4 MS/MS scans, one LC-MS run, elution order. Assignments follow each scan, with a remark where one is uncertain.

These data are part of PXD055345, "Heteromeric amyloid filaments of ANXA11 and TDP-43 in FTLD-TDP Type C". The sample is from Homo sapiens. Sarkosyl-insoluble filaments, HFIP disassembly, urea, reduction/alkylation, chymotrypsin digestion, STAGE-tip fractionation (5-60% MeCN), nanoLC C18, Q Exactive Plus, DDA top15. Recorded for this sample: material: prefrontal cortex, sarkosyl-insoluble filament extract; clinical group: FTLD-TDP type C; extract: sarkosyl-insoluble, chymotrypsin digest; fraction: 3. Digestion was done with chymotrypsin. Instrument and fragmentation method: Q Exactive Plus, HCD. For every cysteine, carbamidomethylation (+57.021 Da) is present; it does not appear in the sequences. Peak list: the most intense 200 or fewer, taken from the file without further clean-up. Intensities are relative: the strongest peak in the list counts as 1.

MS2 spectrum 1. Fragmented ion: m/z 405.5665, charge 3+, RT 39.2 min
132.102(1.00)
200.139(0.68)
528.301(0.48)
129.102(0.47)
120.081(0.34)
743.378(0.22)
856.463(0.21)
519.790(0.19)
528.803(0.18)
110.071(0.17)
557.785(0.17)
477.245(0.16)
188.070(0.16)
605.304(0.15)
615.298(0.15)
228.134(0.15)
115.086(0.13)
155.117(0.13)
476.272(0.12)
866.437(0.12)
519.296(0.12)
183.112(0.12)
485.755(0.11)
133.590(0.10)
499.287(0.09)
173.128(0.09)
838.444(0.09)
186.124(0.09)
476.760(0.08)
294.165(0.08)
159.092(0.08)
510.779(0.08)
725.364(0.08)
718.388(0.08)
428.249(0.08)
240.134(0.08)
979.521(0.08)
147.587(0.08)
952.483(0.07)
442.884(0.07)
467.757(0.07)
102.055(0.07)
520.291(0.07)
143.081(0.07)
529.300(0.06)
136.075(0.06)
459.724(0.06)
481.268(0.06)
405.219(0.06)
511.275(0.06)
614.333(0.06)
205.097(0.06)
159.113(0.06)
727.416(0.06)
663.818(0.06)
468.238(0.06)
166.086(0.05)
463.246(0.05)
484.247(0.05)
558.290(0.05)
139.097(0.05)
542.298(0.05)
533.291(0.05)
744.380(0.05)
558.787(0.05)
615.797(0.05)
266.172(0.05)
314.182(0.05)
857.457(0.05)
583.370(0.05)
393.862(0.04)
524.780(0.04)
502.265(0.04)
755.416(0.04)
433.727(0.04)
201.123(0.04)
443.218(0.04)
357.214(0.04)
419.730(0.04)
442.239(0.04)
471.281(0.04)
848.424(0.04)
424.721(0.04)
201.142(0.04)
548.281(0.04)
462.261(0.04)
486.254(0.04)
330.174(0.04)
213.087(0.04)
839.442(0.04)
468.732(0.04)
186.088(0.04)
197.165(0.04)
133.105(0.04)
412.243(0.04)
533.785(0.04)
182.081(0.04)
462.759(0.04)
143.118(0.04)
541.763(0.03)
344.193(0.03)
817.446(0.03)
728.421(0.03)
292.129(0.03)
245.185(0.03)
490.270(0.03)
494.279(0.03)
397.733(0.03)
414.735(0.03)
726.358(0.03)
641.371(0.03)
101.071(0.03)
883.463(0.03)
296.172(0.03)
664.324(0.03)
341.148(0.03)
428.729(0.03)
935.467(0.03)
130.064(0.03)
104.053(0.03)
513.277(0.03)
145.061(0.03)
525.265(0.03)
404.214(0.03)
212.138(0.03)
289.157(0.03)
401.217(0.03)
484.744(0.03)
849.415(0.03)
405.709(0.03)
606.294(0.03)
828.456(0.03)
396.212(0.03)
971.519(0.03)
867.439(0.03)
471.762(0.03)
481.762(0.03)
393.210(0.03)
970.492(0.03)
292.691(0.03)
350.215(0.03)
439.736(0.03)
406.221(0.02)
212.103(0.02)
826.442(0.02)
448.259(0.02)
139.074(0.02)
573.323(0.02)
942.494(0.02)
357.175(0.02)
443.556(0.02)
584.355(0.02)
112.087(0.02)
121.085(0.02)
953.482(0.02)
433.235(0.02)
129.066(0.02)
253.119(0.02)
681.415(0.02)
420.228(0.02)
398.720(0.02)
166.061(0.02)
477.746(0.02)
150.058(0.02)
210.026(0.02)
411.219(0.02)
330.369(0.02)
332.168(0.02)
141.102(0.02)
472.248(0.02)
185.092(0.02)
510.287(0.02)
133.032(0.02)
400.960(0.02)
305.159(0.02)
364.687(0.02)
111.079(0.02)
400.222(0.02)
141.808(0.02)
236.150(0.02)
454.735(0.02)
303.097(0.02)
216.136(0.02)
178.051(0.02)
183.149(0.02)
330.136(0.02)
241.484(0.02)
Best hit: QVLRNQGSSLL
Chance of being right: 60%
Close rivals: other - 40%
Measured neutral mass: 1213.678 Da
Fragment annotation: 101.071 is a1, 112.087 is immonium R-NH3, 132.102 is y1, 133.105 is y1 M+1, 200.139 is a2, 201.142 is a2 M+1, 228.134 is b2, 245.185 is y2, 398.720 is b7++, 428.729 is y8-H2O++, 433.235 is b8-H2O++, 433.727 is b8-NH3++, 442.239 is b8++, 476.272 is y5, 477.245 is b9-NH3++, 477.746 is b9-NH3++ M+1, 485.755 is b9++, 486.254 is b9++ M+1, 494.279 is y9++, 533.291 is b10-H2O++, 533.785 is b10-NH3++, 542.298 is b10++, 856.463 is y8-H2O, 866.437 is b8-NH3, 867.439 is b8-NH3 M+1, 883.463 is b8, 952.483 is b9-H2O, 953.482 is b9-H2O M+1, 970.492 is b9
Another precursor seems to contribute: AAEKVIGAGKSW (3+, m/z 406.23): 143.081 is b2, 205.097 is y1, 292.129 is y2, 499.287 is b5, 548.281 is y5, 605.304 is y6, 718.388 is y7

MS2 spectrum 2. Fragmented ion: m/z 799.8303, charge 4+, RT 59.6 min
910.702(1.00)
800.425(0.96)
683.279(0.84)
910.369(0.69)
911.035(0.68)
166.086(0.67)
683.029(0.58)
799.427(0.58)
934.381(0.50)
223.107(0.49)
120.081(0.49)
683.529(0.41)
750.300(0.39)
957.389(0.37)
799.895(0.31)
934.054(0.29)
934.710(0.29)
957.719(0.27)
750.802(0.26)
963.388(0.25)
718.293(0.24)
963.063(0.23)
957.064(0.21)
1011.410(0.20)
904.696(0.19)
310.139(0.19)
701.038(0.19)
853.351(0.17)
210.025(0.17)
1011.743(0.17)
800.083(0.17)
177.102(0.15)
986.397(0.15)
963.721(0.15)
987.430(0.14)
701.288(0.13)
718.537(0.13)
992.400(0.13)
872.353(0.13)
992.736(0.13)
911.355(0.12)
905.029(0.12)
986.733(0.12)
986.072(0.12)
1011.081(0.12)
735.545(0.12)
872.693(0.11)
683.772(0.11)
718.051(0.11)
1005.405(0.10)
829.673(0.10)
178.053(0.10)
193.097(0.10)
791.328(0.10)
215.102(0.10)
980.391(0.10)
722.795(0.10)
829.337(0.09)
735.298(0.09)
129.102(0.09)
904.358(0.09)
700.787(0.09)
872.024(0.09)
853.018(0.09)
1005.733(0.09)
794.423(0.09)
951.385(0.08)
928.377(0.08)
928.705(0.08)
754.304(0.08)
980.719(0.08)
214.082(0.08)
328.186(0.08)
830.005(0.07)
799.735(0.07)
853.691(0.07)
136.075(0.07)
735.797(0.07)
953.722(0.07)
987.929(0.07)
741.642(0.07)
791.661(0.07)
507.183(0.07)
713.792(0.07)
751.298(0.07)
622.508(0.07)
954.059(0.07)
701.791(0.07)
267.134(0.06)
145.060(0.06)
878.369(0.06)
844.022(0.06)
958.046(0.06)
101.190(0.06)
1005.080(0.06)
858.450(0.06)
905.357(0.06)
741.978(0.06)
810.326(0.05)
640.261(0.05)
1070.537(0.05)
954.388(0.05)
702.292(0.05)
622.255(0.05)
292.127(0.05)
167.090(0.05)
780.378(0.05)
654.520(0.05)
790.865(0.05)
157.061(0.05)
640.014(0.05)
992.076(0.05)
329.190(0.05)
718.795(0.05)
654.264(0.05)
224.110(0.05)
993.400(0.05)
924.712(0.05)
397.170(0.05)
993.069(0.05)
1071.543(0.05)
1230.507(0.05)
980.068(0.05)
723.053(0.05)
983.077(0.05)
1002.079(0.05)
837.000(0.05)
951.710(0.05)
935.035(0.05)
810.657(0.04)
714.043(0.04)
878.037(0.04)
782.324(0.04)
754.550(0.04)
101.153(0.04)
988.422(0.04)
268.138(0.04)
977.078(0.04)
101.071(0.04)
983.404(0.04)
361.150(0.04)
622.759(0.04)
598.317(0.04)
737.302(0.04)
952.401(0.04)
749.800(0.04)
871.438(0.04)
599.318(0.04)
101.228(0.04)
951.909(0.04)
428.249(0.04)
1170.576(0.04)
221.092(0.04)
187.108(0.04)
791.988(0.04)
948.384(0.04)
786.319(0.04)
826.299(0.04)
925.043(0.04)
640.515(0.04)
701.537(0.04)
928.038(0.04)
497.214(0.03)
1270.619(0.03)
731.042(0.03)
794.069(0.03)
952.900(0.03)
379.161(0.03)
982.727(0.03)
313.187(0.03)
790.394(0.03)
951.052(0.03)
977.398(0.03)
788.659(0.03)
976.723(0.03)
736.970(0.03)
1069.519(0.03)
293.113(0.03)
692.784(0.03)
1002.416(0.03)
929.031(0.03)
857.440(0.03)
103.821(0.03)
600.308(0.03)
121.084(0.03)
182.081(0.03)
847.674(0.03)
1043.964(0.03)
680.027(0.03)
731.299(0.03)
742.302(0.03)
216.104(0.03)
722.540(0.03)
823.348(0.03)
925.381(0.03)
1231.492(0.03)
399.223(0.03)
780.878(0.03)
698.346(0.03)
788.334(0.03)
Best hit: GYGNDGFDDRMRDGRGMGGHGYGGAGDASSGF
Chance of being right: 90%
Close rivals: none in contention
Calculated monoisotopic mass: 3195.2908 Da; Intensity explained: 39%; Bond coverage: 16 of 31; Measured neutral mass: 3195.292 Da; Residues whose order the peaks leave open: G1-Y2, G3-D5, G6-D8, D9-R12, G14-G21
Fragment annotation: 120.081 is immonium F, 121.084 is immonium F M+1, 136.075 is immonium Y, 166.086 is y1, 167.090 is y1 M+1, 193.097 is a2, 221.092 is b2, 223.107 is y2, 224.110 is y2 M+1, 292.127 is y3-H2O, 310.139 is y3, 379.161 is y4-H2O, 397.170 is y4, 507.183 is b5, 640.261 is y7, 692.784 is b12++, 736.970 is b21+++, 737.302 is b21+++ M+1, 750.300 is b13++, 750.802 is b13++ M+1, 751.298 is b13++ M+2, 791.328 is b22+++, 791.661 is b22+++ M+1, 810.326 is b23+++, 810.657 is b23+++ M+1, 826.299 is b8, 829.337 is b24+++, 829.673 is b24+++ M+1, 830.005 is b24+++ M+2, 853.018 is b25+++, 853.351 is b25+++ M+1, 853.691 is b25+++ M+2, 872.024 is b26+++, 872.353 is b26+++ M+1, 872.693 is b26+++ M+2, 910.369 is b27+++, 910.702 is b27+++ M+1, 911.035 is b27+++ M+2, 934.054 is b28+++, 934.381 is b28+++ M+1, 934.710 is b28+++ M+2, 963.063 is b29+++, 992.076 is b30+++, 1011.081 is b31+++, 1011.410 is b31+++ M+1, 1011.743 is b31+++ M+2

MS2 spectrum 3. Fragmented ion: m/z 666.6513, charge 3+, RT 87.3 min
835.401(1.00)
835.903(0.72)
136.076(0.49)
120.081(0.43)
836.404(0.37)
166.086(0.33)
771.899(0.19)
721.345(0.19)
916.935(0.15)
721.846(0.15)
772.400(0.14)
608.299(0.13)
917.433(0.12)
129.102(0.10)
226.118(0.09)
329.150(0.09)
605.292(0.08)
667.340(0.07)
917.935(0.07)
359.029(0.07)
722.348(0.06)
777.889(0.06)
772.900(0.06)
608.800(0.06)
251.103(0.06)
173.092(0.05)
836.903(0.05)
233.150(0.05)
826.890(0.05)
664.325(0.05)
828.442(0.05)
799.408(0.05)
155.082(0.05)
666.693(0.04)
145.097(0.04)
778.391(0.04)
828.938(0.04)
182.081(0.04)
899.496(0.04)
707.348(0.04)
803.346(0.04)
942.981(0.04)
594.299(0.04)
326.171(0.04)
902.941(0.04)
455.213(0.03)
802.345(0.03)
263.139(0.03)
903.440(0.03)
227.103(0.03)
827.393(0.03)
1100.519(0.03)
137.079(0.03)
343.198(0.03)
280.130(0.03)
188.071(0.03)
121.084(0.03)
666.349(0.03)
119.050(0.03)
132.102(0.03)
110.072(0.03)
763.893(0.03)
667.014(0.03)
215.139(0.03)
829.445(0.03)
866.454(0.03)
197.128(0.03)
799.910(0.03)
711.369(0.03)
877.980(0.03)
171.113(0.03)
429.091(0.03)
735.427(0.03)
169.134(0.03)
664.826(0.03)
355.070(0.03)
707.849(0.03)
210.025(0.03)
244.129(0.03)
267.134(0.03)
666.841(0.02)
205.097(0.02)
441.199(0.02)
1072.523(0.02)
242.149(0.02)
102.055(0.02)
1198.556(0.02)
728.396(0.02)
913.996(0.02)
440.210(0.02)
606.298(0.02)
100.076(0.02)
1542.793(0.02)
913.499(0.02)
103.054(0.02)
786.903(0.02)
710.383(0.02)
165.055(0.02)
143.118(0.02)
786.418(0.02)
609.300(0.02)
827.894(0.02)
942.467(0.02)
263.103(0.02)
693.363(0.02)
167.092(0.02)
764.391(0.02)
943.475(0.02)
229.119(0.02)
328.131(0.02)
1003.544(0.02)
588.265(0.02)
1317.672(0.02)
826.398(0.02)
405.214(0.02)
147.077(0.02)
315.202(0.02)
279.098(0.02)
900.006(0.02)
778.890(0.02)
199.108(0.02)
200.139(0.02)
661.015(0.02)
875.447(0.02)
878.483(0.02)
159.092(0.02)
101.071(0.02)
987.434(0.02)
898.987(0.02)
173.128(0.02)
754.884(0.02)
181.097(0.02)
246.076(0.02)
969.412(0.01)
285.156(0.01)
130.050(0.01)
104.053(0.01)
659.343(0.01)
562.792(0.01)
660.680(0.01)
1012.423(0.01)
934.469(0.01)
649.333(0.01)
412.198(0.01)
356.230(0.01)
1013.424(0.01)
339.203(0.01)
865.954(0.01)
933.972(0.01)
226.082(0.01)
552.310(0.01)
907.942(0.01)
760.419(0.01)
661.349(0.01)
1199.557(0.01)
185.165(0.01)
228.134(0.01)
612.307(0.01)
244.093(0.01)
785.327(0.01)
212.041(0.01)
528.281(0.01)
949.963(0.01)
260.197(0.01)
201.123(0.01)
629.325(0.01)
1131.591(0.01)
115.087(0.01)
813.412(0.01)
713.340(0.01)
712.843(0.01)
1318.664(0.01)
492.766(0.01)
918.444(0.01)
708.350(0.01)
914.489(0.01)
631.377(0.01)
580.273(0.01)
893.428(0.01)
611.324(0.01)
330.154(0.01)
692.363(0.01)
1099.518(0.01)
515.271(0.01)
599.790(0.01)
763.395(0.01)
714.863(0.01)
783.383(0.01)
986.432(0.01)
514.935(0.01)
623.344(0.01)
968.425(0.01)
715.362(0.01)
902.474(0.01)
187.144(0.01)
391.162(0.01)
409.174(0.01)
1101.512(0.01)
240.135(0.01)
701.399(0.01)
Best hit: NLDRVTREACPELDYF
Chance of being right: 90%
Close rivals: none in contention
Calculated monoisotopic mass: 1996.9313 Da; Intensity explained: 56%; Bond coverage: 8 of 15; Measured neutral mass: 1996.932 Da; Residues whose order the peaks leave open: N1-L2, D3-E8, P11-E12
Fragment annotation: 102.055 is immonium E, 120.081 is immonium F, 121.084 is immonium F M+1, 136.076 is immonium Y, 137.079 is immonium Y M+1, 166.086 is y1, 167.092 is y1 M+1, 173.128 is internal VT-CO, 199.108 is internal PE-CO, 200.139 is a2, 201.123 is internal VT, 227.103 is internal PE, 228.134 is b2, 229.119 is internal LD, 251.103 is internal DY-CO, 279.098 is internal DY, 329.150 is y2, 330.154 is y2 M+1, 455.213 is internal PELD, 492.766 is b8++, 528.281 is b9++, 599.790 is b10-NH3++, 608.299 is b10++, 608.800 is b10++ M+1, 609.300 is b10++ M+2, 721.345 is b12++, 721.846 is b12++ M+1, 722.348 is b12++ M+2, 777.889 is b13++, 778.391 is b13++ M+1, 778.890 is b13++ M+2, 826.398 is b14-H2O++, 826.890 is b14-NH3++, 827.393 is b14-NH3++ M+1, 827.894 is b14-NH3++ M+2, 835.401 is b14++, 835.903 is b14++ M+1, 836.404 is b14++ M+2, 836.903 is b14++ M+3, 916.935 is b15++, 917.433 is b15++ M+1, 917.935 is b15++ M+2, 918.444 is b15++ M+3, 1198.556 is b10-NH3, 1199.557 is b10-NH3 M+1

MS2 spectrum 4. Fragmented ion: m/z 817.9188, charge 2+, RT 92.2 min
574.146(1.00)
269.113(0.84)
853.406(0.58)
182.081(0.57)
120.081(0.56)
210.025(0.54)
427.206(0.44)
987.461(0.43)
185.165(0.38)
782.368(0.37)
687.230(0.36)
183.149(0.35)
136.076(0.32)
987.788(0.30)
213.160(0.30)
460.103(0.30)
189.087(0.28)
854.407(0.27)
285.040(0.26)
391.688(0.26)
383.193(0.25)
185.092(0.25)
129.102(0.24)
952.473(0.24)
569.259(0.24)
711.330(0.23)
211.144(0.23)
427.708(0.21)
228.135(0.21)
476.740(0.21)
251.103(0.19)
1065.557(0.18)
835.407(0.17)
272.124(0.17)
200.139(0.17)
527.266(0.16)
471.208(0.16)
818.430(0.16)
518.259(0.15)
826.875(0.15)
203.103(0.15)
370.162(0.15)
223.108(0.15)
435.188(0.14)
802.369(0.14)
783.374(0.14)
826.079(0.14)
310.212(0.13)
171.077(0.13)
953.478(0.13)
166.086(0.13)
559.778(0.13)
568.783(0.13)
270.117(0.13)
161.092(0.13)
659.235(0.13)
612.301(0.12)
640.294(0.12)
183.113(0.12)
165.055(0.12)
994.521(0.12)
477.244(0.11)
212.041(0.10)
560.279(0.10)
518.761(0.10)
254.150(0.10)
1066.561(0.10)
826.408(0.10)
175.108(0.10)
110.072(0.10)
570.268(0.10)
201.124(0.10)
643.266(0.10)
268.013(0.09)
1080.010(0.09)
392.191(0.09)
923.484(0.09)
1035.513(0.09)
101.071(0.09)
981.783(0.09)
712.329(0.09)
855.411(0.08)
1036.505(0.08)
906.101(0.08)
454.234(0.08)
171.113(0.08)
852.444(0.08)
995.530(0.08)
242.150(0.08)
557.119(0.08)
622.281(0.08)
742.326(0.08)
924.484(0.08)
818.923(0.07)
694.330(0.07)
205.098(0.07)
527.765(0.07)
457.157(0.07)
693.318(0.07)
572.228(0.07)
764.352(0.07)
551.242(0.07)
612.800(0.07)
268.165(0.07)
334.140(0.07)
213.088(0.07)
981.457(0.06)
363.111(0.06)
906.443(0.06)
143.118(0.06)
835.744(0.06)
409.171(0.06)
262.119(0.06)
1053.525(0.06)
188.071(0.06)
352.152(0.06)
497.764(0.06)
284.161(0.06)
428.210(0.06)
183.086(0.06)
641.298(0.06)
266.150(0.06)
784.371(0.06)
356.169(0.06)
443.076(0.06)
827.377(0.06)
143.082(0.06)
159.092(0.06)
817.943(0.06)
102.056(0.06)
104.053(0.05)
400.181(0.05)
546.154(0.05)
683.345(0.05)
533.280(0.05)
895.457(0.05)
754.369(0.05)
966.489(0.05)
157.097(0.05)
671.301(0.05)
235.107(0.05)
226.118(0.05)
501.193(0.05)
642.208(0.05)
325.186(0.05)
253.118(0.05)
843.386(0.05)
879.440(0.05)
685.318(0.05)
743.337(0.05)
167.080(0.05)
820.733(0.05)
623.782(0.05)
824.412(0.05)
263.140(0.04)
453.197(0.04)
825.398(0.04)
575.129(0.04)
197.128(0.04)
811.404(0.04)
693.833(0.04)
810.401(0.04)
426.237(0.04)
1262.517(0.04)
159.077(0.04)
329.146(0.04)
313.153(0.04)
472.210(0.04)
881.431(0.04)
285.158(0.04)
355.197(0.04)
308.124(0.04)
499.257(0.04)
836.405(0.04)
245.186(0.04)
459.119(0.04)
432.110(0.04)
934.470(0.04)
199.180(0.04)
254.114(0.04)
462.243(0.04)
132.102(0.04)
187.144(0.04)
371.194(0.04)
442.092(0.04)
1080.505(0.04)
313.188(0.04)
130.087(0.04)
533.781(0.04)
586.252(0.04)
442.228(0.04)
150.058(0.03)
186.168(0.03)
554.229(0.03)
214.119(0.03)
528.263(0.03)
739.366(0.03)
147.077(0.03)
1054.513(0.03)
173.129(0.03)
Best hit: VLPIGDADAAAAVTTSY
Chance of being right: 99%
Close rivals: none in contention
Calculated monoisotopic mass: 1633.8199 Da; Intensity explained: 21%; Bond coverage: 10 of 16; Measured neutral mass: 1633.823 Da; Residues whose order the peaks leave open: V1-L2, I4-A9
Fragment annotation: 136.076 is immonium Y, 182.081 is y1, 183.086 is y1 M+1, 185.165 is a2, 186.168 is a2 M+1, 213.160 is b2, 214.119 is internal AAA, 242.150 is internal AAV, 251.103 is y2-H2O, 268.165 is internal PIG, 269.113 is y2, 270.117 is y2 M+1, 285.158 is internal AAAA, 310.212 is b3, 313.188 is internal AAAV, 329.146 is internal ADAA, 352.152 is y3-H2O, 370.162 is y3, 383.193 is internal PIGD, 453.197 is y4-H2O, 471.208 is y4, 472.210 is y4 M+1, 569.259 is internal PIGDAD, 852.444 is b9, 923.484 is b10, 924.484 is b10 M+1, 994.521 is b11, 995.530 is b11 M+1, 1065.557 is b12, 1066.561 is b12 M+1